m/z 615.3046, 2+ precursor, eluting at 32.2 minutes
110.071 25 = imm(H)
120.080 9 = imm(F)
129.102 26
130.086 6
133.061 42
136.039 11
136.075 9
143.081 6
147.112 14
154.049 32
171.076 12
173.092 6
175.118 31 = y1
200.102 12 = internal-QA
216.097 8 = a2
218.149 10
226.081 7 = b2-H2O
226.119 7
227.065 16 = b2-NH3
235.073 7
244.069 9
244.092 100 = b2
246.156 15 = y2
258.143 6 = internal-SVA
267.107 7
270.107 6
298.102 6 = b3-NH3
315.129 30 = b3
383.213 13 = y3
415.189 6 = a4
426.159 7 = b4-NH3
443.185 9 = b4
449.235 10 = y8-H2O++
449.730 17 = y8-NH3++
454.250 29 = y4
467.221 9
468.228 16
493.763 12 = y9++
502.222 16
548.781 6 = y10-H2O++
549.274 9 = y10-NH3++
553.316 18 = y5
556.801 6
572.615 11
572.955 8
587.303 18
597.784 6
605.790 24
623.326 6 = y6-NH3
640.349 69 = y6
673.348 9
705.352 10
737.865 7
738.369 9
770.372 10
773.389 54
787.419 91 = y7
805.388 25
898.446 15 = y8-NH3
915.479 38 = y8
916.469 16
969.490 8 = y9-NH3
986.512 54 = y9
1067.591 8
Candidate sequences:
  DQAQFSVAHAR - confident, 99%
Modified residues: none | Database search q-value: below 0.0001 | Order not fixed by the main ion series: D1-Q2

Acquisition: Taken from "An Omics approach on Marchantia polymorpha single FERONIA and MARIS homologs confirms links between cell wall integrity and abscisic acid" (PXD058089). organism=Marchantia polymorpha. The study compares Marchantia polymorpha knock-down mutants of the FERONIA homolog (Mpfer-1) and the MARIS homolog (Mpmri-1) with wild-type Tak-1 and Tak-2 by transcriptomics and proteomics. It asks how these cell wall integrity components regulate defense and abscisic acid responses. The sample: run type: fraction series; material: thallus with rhizoids; pooled conditions: Tak-1, Tak-2, Mpfer-1, Mpmri-1; extract: strong cation exchange fractionation; fraction: SCX fraction 8. For digestion, trypsin was used. Fragmentation was carried out by HCD, with Q Exactive Plus as the instrument.